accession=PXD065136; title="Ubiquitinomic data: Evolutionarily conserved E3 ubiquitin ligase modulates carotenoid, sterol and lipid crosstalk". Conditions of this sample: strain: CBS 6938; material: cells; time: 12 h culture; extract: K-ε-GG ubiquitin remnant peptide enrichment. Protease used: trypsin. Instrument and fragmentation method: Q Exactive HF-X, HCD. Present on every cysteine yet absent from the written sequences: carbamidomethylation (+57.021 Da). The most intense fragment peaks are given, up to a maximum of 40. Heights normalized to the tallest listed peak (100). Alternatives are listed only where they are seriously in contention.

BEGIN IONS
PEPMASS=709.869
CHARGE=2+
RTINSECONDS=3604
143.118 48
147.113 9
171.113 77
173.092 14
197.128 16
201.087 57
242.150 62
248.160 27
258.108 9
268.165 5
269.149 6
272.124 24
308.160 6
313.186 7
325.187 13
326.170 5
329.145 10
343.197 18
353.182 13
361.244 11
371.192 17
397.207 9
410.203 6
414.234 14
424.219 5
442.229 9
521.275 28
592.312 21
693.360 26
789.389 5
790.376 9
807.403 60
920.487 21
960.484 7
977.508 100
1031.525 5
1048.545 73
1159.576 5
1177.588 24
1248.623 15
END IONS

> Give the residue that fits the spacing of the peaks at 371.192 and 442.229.
Taking the difference yields 71.037, in agreement with alanine (A), residue mass 71.037.

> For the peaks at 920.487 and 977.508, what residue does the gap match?
A difference of 57.021 is observed; it matches glycine (G), residue mass 57.021.

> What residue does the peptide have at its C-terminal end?
Residue: lysine (K).

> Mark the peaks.
a2 at 143.118, y1 at 147.113, b2 at 171.113, int(TA) at 173.092, int(AE) at 201.087, b3 at 242.150, y2 at 248.160, int(EAG) at 258.108, int(AEA) at 272.124, int(AEAG) at 329.145, a4 at 343.197, b4-H2O at 353.182, y3 at 361.244, b4 at 371.192, a5 at 414.234, b5-H2O at 424.219, b5 at 442.229, y4 at 521.275, y5 at 592.312, y6 at 693.360, y7-H2O at 789.389, y7-NH3 at 790.376, y7 at 807.403, y8 at 920.487, y9-NH3 at 960.484, y9 at 977.508, y10-NH3 at 1031.525, y10 at 1048.545, y11-H2O at 1159.576, y11 at 1177.588, y12 at 1248.623

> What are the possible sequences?
GLAEAGLNTACITK 99%

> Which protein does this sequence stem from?
Succinate dehydrogenase [ubiquinone] flavoprotein subunit, mitochondrial (A0A0F7SV99), residues 69 to 82.

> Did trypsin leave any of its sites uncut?
No site was missed.